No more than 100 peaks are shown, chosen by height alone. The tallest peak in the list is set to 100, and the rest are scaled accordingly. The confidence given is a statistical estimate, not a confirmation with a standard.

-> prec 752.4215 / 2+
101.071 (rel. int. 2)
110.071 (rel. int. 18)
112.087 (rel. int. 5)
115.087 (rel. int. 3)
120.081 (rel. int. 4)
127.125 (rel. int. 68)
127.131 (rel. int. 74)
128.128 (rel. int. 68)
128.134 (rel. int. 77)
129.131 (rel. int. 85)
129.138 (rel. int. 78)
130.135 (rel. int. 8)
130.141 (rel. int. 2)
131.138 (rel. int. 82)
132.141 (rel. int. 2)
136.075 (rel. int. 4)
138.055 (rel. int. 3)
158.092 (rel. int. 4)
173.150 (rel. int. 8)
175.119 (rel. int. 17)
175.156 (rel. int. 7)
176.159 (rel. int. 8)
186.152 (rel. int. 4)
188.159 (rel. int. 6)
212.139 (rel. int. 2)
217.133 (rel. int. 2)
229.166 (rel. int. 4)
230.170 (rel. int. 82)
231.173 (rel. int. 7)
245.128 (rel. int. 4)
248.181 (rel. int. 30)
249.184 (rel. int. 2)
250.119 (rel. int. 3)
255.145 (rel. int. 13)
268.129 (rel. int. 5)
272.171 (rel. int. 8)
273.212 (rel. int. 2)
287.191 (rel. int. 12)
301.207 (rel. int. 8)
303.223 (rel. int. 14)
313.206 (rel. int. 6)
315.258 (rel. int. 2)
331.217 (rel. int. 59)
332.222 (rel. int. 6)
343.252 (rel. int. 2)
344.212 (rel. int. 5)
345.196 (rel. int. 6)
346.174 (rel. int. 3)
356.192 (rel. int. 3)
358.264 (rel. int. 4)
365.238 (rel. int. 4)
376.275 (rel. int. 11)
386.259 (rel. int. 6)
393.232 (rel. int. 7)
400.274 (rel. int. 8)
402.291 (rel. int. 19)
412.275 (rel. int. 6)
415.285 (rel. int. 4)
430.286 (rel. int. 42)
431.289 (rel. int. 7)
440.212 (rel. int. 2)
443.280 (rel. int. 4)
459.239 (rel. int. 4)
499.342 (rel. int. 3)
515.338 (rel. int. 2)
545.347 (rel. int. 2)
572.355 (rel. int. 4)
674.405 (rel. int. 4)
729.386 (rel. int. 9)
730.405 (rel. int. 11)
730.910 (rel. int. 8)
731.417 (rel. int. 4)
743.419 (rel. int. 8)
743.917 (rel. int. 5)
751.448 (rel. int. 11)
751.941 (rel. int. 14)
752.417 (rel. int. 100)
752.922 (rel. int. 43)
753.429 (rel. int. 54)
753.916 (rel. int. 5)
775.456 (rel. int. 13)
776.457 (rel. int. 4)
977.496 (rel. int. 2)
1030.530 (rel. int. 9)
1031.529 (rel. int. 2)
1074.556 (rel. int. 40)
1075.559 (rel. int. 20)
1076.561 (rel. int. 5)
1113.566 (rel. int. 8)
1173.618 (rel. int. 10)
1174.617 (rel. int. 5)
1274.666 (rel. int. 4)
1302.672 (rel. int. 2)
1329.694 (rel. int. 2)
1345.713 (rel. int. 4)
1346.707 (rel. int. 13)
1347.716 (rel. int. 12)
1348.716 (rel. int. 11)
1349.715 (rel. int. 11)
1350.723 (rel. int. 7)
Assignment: [TMT6plex]-TVPFTPSTATPR
Est. probability: 99%
Other contenders: none
Modifications: a TMT 6/10/11-plex tag on the N-terminus
Calculated monoisotopic mass: 1502.8296 Da
Error: -0.8 ppm
Share of listed intensity explained: 77%
Bond coverage: 7 of 11
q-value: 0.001
Taxon: Oreochromis niloticus
Neutral mass: 1502.828 Da
Order not fixed by the main ion series: P6-T10
Fragment matches:
175.119	y1
272.171	y2
729.386	y7
977.496	y9
1074.556	y10
1173.618	y11
331.217	b1
430.286	b2
674.405	b4
775.456	b5
158.092	y1-NH3
255.145	y2-NH3
356.192	y3-NH3
412.275	b2-H2O
303.223	a1
402.291	a2
499.342	a3
743.419	precursor-H2O++
752.417	precursor++
217.133	internal PF-CO
245.128	internal PF
346.174	internal PFT
112.087	Imm-R-NH3
120.081	Imm-F
230.170	cleaved tag
127.125	reporter
127.131	reporter
128.128	reporter
128.134	reporter
129.131	reporter
129.138	reporter
130.135	reporter
130.141	reporter
131.138	reporter
132.141	reporter 13C
231.173	cleaved tag 13C
332.222	b1 13C
431.289	b2 13C
743.917	precursor-H2O++ 13C
752.922	precursor++ 13C
753.429	precursor++ 13C2
776.457	b5 13C
1075.559	y10 13C
1076.561	y10 13C2
1174.617	y11 13C

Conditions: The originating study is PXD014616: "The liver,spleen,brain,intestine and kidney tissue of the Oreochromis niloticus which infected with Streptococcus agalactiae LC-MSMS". Sample origin: Oreochromis niloticus niloticus. Sample details: fraction: 10. Enzymatic digestion was performed using trypsin. Note that the data were acquired on Q Exactive with HCD fragmentation.